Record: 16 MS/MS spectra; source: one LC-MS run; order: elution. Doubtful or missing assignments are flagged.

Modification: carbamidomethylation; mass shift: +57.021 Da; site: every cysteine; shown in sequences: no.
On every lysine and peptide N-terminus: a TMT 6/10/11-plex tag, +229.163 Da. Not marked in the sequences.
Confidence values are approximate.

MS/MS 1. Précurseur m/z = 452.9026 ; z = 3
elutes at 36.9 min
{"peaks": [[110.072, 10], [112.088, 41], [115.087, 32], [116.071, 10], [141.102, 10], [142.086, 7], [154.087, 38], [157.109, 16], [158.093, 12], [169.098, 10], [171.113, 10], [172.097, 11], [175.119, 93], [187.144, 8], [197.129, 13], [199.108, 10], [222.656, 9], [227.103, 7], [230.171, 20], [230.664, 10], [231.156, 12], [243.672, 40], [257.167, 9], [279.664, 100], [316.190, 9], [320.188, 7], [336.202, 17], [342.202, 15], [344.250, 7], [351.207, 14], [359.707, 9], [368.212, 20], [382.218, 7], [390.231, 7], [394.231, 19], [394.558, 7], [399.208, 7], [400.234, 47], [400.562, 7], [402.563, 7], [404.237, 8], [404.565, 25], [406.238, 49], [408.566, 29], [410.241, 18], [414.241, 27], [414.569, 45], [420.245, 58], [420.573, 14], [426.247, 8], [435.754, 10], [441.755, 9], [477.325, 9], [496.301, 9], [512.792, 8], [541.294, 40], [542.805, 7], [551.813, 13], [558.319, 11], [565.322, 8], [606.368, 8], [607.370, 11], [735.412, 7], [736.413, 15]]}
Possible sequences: {"RGDTSS[+79.9663]LRR": "40%", "RGDT[+79.9663]SSLRR": "35%", "RGDTS[+79.9663]SLRR": "20%"}
Explained peaks, assuming the first:
- R-NH3 immonium, 112.088
- y1-H2O, 157.109
- y1-NH3, 158.093
- y1, 175.119
- y3^2, 222.656
- intact tag, 230.171
- y4-H3PO4^2, 257.167
- b3^2, 279.664
- y6-H3PO4^2, 351.207
- prec-H3PO4^3, 420.245
- b3-NH3, 541.294
- b8-H3PO4^2, 542.805
- b3, 558.319

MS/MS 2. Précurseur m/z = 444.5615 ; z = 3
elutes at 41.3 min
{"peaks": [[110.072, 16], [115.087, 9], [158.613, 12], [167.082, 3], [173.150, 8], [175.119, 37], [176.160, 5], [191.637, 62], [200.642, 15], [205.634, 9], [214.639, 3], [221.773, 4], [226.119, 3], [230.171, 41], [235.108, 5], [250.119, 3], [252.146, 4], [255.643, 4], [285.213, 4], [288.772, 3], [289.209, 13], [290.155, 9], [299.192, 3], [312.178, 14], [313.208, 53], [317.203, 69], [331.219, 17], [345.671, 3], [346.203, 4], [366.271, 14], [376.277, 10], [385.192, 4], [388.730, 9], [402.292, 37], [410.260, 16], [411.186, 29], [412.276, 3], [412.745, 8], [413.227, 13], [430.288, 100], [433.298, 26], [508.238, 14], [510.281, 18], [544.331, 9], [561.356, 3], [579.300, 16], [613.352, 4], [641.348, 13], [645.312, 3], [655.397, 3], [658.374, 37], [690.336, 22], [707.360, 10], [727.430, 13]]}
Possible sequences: {"SLPQS[+79.9663]PTHR": "99%"}
Mods: phosphorylation on S5 | Calculated monoisotopic mass: 1330.6598 Da | Residues whose order the peaks leave open: P3-Q4
Explained peaks:
- H immonium, 110.072
- y1, 175.119
- int PQ, 226.119
- intact tag, 230.171
- y4^2, 255.643
- a1, 289.209
- y5-H3PO4^2, 290.155
- y2, 312.178
- b1, 317.203
- a2, 402.292
- b2-H2O, 412.276
- y3, 413.227
- b2, 430.288
- y8^2, 508.238
- y4, 510.281
- y5-H3PO4, 579.300
- b4, 655.397
- y6-H3PO4, 707.360

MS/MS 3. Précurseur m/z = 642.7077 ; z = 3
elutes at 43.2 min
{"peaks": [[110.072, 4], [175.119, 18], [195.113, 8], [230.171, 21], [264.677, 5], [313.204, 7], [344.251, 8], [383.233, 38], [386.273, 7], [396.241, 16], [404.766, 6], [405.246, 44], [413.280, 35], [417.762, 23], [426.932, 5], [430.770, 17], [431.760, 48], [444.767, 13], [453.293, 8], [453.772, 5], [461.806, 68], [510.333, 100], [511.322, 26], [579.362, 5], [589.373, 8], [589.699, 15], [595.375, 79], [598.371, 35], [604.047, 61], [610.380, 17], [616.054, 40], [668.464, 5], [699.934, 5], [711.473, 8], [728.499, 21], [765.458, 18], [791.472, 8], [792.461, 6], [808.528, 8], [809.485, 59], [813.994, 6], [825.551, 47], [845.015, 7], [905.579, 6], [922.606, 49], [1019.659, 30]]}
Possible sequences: {"RAAPTT[+79.9663]PPPPVKR": "90%", "RAAPT[+79.9663]TPPPPVKR": "5%"}
Mods: phosphorylation on T6 | Calculated monoisotopic mass: 1925.1018 Da | Residues whose order the peaks leave open: T5-T6, P10-K12
Explained peaks, assuming the first:
- y1, 175.119
- int PP, 195.113
- intact tag, 230.171
- b3^2, 264.677
- b4^2, 313.204
- b1, 386.273
- y5-NH3^2, 404.766
- b6-H3PO4^2, 405.246
- y5^2, 413.280
- y6-NH3^2, 453.293
- b7-H3PO4^2, 453.772
- y6^2, 461.806
- y7^2, 510.333
- b3-NH3, 511.322
- y4-NH3, 711.473
- y4, 728.499
- y5-NH3, 808.528
- b6-H3PO4, 809.485
- y5, 825.551
- y6-NH3, 905.579
- y6, 922.606
- y7, 1019.659

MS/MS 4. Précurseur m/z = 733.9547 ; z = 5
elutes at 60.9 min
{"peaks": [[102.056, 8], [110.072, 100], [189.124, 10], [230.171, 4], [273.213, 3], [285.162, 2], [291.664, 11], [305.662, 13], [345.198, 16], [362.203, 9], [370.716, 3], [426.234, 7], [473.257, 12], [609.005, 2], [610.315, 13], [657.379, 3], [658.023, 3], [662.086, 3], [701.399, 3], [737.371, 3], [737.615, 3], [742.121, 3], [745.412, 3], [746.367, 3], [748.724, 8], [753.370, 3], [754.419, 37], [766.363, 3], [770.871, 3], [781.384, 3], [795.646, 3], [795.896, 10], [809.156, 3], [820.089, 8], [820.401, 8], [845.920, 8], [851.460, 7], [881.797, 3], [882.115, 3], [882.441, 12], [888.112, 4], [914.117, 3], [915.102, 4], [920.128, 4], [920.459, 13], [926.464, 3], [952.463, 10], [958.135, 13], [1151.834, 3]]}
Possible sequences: {"DQHLQPSKDHRTSAS[+79.9663]DVDADNNHLGAEVA": "30%", "DQHLQPSKDHRTS[+79.9663]ASDVDADNNHLGAEVA": "25%", "DQHLQPSKDHRT[+79.9663]SASDVDADNNHLGAEVA": "15%", "DQHLQPS[+79.9663]KDHRTSASDVDADNNHLGAEVA": "15%"}
Explained peaks, assuming the first:
- E immonium, 102.056
- H immonium, 110.072
- y2, 189.124
- intact tag, 230.171
- b3^2, 305.662
- b1, 345.198
- b4^2, 362.203
- b5^2, 426.234
- b2, 473.257
- b3, 610.315
- int PSKD, 657.379
- b9-H2O^2, 745.412
- b9^2, 754.419
- b16^3, 781.384
- b5, 851.460

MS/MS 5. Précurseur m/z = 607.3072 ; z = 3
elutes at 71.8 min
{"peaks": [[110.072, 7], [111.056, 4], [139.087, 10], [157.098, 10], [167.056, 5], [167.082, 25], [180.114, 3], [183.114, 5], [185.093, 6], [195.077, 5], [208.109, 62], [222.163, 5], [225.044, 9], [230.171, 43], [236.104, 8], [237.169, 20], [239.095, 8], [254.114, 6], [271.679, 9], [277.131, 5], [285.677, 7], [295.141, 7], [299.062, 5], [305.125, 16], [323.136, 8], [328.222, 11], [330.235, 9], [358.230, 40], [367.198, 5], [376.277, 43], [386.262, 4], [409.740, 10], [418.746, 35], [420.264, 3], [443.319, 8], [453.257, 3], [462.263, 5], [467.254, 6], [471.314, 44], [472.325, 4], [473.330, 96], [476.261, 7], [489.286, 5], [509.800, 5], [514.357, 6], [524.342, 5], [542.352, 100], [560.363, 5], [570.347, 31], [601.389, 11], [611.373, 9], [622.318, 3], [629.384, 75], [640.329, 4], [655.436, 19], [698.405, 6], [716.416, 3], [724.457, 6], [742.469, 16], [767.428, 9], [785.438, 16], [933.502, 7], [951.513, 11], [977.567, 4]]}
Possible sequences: {"QIASSS[+79.9663]PSLS[+79.9663]PK": "95%"}
Mods: phosphorylation on S6 and phosphorylation on S10 | Calculated monoisotopic mass: 1818.8935 Da | Residues whose order the peaks leave open: S6-L9
Explained peaks:
- int PS-CO, 157.098
- int PS-H2O, 167.082
- int PS, 185.093
- intact tag, 230.171
- y2^2, 237.169
- y3-H3PO4^2, 271.679
- y4-H3PO4^2, 328.222
- a1, 330.235
- b1, 358.230
- y1, 376.277
- y6-H3PO4^2, 420.264
- a2, 443.319
- b2, 471.314
- y2, 473.330
- a3, 514.357
- b3-H2O, 524.342
- b3, 542.352
- a4, 601.389
- b4-H2O, 611.373
- y3-H2O, 622.318
- b4, 629.384
- y3, 640.329
- y4-H3PO4, 655.436
- b5-H2O, 698.405
- b5, 716.416
- y5-H3PO4, 742.469
- b6-H3PO4, 785.438

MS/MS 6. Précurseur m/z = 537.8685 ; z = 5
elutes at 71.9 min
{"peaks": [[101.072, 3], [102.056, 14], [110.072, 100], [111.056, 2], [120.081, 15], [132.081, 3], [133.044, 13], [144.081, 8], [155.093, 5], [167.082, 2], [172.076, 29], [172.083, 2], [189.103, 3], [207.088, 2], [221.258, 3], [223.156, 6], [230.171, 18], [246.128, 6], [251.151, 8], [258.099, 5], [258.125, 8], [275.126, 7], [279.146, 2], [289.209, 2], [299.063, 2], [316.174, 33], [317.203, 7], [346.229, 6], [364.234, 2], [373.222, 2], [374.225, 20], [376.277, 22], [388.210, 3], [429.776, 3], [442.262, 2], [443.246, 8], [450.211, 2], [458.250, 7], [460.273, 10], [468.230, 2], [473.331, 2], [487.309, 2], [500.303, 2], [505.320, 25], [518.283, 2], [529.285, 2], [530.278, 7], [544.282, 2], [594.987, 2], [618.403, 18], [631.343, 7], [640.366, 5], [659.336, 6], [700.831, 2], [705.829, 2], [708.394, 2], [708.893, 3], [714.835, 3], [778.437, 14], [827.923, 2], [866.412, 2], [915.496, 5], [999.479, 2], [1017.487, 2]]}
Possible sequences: {"SGS[+79.9663]SFETQHHHLLHCLEK": "70%", "SGSS[+79.9663]FETQHHHLLHCLEK": "20%", "SGSSFET[+79.9663]QHHHLLHCLEK": "10%"}
Explained peaks, assuming the first:
- Q immonium, 101.072
- E immonium, 102.056
- H immonium, 110.072
- F immonium, 120.081
- C(cam) immonium, 133.044
- int HL-CO, 223.156
- intact tag, 230.171
- int HL, 251.151
- int HH, 275.126
- a1, 289.209
- b1, 317.203
- a2, 346.229
- int HLL, 364.234
- b2, 374.225
- y1, 376.277
- int HHL, 388.210
- b3-H3PO4, 443.246
- y5^2, 458.250
- y2-H2O, 487.309
- y2, 505.320
- y10^3, 518.283
- b4-H3PO4, 530.278
- y3, 618.403
- y9^2, 708.394
- y9^2 isotope, 708.893
- y4, 778.437
- y5, 915.496

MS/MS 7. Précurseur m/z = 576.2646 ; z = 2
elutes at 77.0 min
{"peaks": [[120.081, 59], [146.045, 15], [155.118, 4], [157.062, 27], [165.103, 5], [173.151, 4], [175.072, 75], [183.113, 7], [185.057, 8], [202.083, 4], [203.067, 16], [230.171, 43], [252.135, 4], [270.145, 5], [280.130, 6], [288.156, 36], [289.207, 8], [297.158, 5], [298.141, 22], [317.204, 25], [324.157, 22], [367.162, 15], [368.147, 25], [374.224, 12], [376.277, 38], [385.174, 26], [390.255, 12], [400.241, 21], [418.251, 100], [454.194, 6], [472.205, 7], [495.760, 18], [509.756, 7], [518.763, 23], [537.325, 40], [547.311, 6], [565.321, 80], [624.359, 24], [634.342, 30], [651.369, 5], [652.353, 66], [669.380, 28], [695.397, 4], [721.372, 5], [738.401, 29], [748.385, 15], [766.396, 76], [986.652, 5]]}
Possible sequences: {"STFSNLS[+79.9663]S": "85%", "STFSNLSS[+79.9663]": "15%"}
Mods: phosphorylation on S7 | Calculated monoisotopic mass: 1150.5110 Da | Residues whose order the peaks leave open: L6-S8
Explained peaks, assuming the first:
- F immonium, 120.081
- y2-H3PO4, 175.072
- int SN, 202.083
- intact tag, 230.171
- y3-H3PO4, 288.156
- a1, 289.207
- b1, 317.204
- a2, 390.255
- b2-H2O, 400.241
- b2, 418.251
- a3, 537.325
- b3-H2O, 547.311
- b3, 565.321
- a4, 624.359
- b4-H2O, 634.342
- b4, 652.353
- a5, 738.401
- b5-H2O, 748.385
- b5, 766.396

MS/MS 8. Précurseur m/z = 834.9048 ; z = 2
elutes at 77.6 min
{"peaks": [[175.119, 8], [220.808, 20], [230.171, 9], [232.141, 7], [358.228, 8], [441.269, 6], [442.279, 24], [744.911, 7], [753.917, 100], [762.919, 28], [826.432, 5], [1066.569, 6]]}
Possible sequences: {"AGM[+15.9949]PGSSGLGS[+79.9663]PLGR": "65%", "AGM[+15.9949]PGS[+79.9663]SGLGSPLGR": "10%", "AGM[+15.9949]PGSS[+79.9663]GLGSPLGR": "10%"}
Explained peaks, assuming the first:
- y1, 175.119
- intact tag, 230.171
- y2, 232.141
- b2, 358.228
- b3-CH4SO, 441.269
- y4, 442.279
- b8-CH4SO, 826.432
- y12-H3PO4, 1066.569

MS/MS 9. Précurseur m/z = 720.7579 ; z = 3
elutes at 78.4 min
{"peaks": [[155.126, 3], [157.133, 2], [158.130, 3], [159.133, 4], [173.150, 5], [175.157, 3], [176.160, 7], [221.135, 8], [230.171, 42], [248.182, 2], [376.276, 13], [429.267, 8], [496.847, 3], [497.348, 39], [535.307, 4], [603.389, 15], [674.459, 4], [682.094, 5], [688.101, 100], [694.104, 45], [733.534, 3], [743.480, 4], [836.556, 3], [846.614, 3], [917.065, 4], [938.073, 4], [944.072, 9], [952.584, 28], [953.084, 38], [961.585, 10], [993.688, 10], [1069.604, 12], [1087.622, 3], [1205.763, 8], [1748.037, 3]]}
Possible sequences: {"SKS[+79.9663]NPDFLKK": "90%", "S[+79.9663]KSNPDFLKK": "10%"}
Mods: phosphorylation on S3 | Calculated monoisotopic mass: 2159.2527 Da | Residues whose order the peaks leave open: S1-K2, S3-N4, P5-D6
Explained peaks, assuming the first:
- intact tag, 230.171
- y1, 376.276
- b4-H3PO4^2, 429.267
- y4^2, 497.348
- b6-H3PO4^2, 535.307
- y6^2, 603.389
- b2, 674.459
- prec-H3PO4^3, 688.101
- y2, 733.534
- b3-H3PO4, 743.480
- y3, 846.614
- y4, 993.688
- b6-H3PO4, 1069.604
- y6, 1205.763

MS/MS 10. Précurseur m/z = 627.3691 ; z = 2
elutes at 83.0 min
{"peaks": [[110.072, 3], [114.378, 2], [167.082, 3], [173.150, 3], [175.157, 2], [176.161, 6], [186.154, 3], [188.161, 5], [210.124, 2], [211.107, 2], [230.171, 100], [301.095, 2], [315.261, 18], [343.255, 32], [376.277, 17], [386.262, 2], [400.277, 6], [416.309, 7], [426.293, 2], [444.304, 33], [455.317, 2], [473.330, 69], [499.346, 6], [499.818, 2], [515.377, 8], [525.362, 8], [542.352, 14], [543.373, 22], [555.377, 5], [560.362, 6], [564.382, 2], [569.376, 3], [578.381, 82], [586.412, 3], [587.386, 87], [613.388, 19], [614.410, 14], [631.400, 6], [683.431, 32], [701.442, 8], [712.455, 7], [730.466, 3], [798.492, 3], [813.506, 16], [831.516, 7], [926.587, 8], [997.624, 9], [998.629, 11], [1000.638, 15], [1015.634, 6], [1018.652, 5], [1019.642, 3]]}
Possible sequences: {"LTVAS[+79.9663]PK": "99%"}
Mods: phosphorylation on S5 | Calculated monoisotopic mass: 1252.7198 Da | Residues whose order the peaks leave open: none
Explained peaks:
- intact tag, 230.171
- a1, 315.261
- b1, 343.255
- y1, 376.277
- a2, 416.309
- b2-H2O, 426.293
- b2, 444.304
- y2-H2O, 455.317
- y2, 473.330
- a3, 515.377
- b3-H2O, 525.362
- y3-H3PO4, 542.352
- b3, 543.373
- prec-H3PO4^2, 578.381
- a4, 586.412
- y4-H3PO4, 613.388
- b4, 614.410
- b5-H3PO4, 683.431
- y5-H3PO4, 712.455
- y6-H3PO4, 813.506

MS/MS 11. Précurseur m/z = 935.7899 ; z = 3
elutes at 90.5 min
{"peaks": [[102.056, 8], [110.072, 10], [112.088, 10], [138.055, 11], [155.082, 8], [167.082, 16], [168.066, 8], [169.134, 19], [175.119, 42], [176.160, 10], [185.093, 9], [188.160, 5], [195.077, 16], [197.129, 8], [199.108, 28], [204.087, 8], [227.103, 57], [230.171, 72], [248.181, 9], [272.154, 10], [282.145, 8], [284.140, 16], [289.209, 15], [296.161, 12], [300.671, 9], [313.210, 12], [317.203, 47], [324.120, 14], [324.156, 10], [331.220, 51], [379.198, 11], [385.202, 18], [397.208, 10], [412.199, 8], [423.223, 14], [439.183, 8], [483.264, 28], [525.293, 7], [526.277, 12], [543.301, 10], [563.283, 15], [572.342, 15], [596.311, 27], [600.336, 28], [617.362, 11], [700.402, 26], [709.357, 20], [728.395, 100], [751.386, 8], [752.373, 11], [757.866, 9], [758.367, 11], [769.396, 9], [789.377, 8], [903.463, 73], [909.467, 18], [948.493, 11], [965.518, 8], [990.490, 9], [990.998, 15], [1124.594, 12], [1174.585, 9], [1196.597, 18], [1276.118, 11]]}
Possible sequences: {"SPWQPPTTPS[+79.9663]PEPEPVPEPDRR": "95%"}
Mods: phosphorylation on S10 | Calculated monoisotopic mass: 2804.3374 Da | Residues whose order the peaks leave open: P2-W3, P5-T8, P9-S10, P11-E12, P13-E14, P15-V16, P17-E18, P19-D20
Explained peaks:
- E immonium, 102.056
- R-NH3 immonium, 112.088
- int PV-CO, 169.134
- y1, 175.119
- int PV, 197.129
- int PT, 199.108
- int PE, 227.103
- intact tag, 230.171
- y4^2, 272.154
- int PW, 284.140
- a1, 289.209
- int PPT, 296.161
- y2-H2O, 313.210
- b1, 317.203
- int PEP, 324.156
- y2, 331.220
- y6^2, 385.202
- int PPTT, 397.208
- int PWQ, 412.199
- int PEPV, 423.223
- int PEPD, 439.183
- y8^2, 483.264
- y4-H2O, 525.293
- y4-NH3, 526.277
- y4, 543.301
- a3, 572.342
- y10^2, 596.311
- b3, 600.336
- a4, 700.402
- y12^2, 709.357
- b4, 728.395
- y6-H2O, 751.386
- y6-NH3, 752.373
- y6, 769.396
- y8-NH3, 948.493
- y8, 965.518
- y18-H3PO4^2, 990.490
- y18-H3PO4^2 isotope, 990.998
- b8, 1124.594
- y10-NH3, 1174.585

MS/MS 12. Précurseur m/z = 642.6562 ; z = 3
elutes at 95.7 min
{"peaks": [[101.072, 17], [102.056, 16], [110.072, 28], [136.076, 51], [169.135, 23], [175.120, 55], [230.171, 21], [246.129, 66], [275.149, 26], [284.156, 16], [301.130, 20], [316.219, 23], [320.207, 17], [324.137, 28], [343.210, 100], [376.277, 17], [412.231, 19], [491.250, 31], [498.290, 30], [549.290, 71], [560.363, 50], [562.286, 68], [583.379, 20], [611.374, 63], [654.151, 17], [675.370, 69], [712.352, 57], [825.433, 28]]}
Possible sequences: {"NM[+15.9949]ALLSQLYHS[+79.9663]PAR": "99%"}
Mods: oxidation on M2 and phosphorylation on S11 | Calculated monoisotopic mass: 1924.9433 Da | Residues whose order the peaks leave open: N1-M2, L5-Y9, H10-S11, P12-A13
Explained peaks:
- Q immonium, 101.072
- H immonium, 110.072
- Y immonium, 136.076
- y1, 175.120
- intact tag, 230.171
- y5-H3PO4^2, 275.149
- int YH, 301.130
- a1, 316.219
- y5^2, 324.137
- y3, 343.210
- y4-H3PO4, 412.231
- b2, 491.250
- b3-CH4SO, 498.290
- y5-H3PO4, 549.290
- b3, 562.286
- b4-CH4SO, 611.374
- b4, 675.370
- y6-H3PO4, 712.352
- y7-H3PO4, 825.433

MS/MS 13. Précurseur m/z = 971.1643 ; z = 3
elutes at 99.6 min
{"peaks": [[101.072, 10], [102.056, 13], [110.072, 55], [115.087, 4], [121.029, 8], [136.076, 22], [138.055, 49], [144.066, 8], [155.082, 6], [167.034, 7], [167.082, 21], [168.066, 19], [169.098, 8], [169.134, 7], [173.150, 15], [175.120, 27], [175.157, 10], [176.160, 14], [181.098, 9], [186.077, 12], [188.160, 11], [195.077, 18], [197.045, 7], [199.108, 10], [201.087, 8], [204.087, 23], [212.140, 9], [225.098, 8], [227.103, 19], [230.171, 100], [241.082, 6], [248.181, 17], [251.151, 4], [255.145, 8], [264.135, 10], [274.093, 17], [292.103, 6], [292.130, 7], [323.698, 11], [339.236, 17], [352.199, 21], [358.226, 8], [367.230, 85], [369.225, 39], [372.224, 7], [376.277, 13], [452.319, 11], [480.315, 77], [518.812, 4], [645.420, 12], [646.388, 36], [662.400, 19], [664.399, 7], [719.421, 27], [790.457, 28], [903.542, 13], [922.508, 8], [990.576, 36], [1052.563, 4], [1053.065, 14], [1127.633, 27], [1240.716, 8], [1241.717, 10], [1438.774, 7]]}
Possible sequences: {"HLPS[+79.9663]PPLTQEM[+15.9949]DLHSIAGPPVPPR": "98%"}
Mods: phosphorylation on S4 and oxidation on M11 | Calculated monoisotopic mass: 2910.4666 Da | Residues whose order the peaks leave open: P3-D12, P19-V21
Explained peaks:
- Q immonium, 101.072
- E immonium, 102.056
- H immonium, 110.072
- int GP, 155.082
- y1, 175.120
- int HS, 225.098
- intact tag, 230.171
- int LH, 251.151
- y2-NH3, 255.145
- b4-H3PO4^2, 323.698
- a1, 339.236
- y3-NH3, 352.199
- b1, 367.230
- y3, 369.225
- b5-H3PO4^2, 372.224
- a2, 452.319
- b2, 480.315
- b4-H3PO4, 646.388
- y6, 662.400
- y7, 719.421
- y8, 790.457
- y9, 903.542
- y10, 990.576
- y11, 1127.633
- y12, 1240.716
- y12 isotope, 1241.717
- y14-CH4SO, 1438.774

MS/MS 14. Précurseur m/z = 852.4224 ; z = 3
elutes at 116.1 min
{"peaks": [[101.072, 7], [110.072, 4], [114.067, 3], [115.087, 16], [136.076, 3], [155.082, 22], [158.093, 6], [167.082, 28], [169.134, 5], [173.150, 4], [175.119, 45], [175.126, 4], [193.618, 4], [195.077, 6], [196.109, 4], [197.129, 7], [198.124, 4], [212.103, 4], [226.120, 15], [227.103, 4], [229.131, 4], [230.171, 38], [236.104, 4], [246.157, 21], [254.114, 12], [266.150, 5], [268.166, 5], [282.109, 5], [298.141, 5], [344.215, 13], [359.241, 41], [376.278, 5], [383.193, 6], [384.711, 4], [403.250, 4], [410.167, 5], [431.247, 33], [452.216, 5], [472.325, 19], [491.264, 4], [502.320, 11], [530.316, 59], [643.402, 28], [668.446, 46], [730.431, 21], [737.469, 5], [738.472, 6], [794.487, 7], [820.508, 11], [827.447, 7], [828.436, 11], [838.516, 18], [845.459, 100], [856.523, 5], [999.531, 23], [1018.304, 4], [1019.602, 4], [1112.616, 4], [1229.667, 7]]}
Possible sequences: {"NSVLSDPGLDS[+79.9663]PQTS[+79.9663]PVILAR": "95%"}
Mods: phosphorylation on S11 and phosphorylation on S15 | Calculated monoisotopic mass: 2554.2284 Da | Residues whose order the peaks leave open: P7-G8, D10-S15, P16-V17
Explained peaks:
- Q immonium, 101.072
- int PG, 155.082
- y1-NH3, 158.093
- int PV-CO, 169.134
- y1, 175.119
- int PV, 197.129
- int PQ-CO, 198.124
- int PQ, 226.120
- y2-NH3, 229.131
- intact tag, 230.171
- y2, 246.157
- int PGL, 268.166
- b1, 344.215
- y3, 359.241
- int DPGL, 383.193
- a2, 403.250
- b2, 431.247
- y4, 472.325
- a3, 502.320
- b3, 530.316
- b4, 643.402
- y6, 668.446
- b5, 730.431
- y7-H3PO4, 737.469
- b6-H2O, 827.447
- b6-NH3, 828.436
- y8-H3PO4, 838.516
- b6, 845.459
- b8, 999.531
- b9, 1112.616

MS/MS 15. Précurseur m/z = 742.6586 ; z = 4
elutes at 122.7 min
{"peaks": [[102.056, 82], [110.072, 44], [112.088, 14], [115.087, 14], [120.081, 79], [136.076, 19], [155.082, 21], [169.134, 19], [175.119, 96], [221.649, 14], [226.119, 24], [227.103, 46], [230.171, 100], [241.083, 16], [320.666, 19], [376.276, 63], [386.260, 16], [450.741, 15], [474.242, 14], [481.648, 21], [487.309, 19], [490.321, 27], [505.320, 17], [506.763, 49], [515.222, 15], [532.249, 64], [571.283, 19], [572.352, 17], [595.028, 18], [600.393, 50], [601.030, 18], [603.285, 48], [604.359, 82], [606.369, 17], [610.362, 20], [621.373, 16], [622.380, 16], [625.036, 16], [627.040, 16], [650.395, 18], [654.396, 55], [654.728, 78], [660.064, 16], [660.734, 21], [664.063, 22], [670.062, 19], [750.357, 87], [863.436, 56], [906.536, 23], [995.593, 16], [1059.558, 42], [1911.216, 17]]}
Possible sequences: {"GVTIPYRPKPSSS[+79.9663]PVIFAGGQDR": "55%", "GVTIPYRPKPS[+79.9663]SSPVIFAGGQDR": "15%", "GVTIPYRPKPSS[+79.9663]SPVIFAGGQDR": "15%", "GVTIPY[+79.9663]RPKPSSSPVIFAGGQDR": "10%"}
Explained peaks, assuming the first:
- R-NH3 immonium, 112.088
- F immonium, 120.081
- Y immonium, 136.076
- y1, 175.119
- intact tag, 230.171
- b2, 386.260
- b3, 487.309
- y5-NH3, 515.222
- y5, 532.249
- b4, 600.393
- y6, 603.285
- y7, 750.357
- y8, 863.436
- y10, 1059.558

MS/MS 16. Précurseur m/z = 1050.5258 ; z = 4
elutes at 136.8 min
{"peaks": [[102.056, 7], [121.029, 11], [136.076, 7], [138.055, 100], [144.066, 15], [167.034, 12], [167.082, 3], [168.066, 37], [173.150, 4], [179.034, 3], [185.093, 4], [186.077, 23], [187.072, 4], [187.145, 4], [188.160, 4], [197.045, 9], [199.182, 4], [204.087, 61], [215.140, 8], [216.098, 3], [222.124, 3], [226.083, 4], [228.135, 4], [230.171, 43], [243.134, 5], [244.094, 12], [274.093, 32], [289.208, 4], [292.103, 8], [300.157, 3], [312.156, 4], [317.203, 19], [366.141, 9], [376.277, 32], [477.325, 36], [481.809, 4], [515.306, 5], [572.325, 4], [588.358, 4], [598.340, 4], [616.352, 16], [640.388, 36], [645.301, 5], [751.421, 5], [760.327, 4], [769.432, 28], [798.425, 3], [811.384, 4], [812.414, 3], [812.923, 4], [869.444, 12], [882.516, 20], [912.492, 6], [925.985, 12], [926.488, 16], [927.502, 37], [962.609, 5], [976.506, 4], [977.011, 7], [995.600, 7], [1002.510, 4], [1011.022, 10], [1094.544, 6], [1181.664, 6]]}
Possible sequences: {"SPTTPVDPERQWNLTS[+79.9663]PSEETLNEGEILEYTK": "85%"}
Mods: phosphorylation on S16 | Calculated monoisotopic mass: 4198.0401 Da | Residues whose order the peaks leave open: P2-T3, P5-D7, P8-N13, S16-E24, G25-E26
Explained peaks:
- E immonium, 102.056
- Y immonium, 136.076
- intact tag, 230.171
- a1, 289.208
- int PTT, 300.157
- int PVD, 312.156
- b1, 317.203
- y1, 376.277
- y2, 477.325
- b3, 515.306
- a4, 588.358
- b4-H2O, 598.340
- b4, 616.352
- y3, 640.388
- y4-H2O, 751.421
- y4, 769.432
- int PERQWN, 811.384
- b13^2, 869.444
- y5, 882.516
- b14^2, 925.985
- b14^2 isotope, 926.488
- b7, 927.502
- b15^2, 976.506
- b15^2 isotope, 977.011
- y6, 995.600
- b16-H3PO4^2, 1011.022
- y8, 1181.664

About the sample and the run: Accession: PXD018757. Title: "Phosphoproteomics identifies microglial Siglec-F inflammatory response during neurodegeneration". Material from Mus musculus was analysed. Enzymatic digestion was performed using trypsin. The data were collected using HCD fragmentation.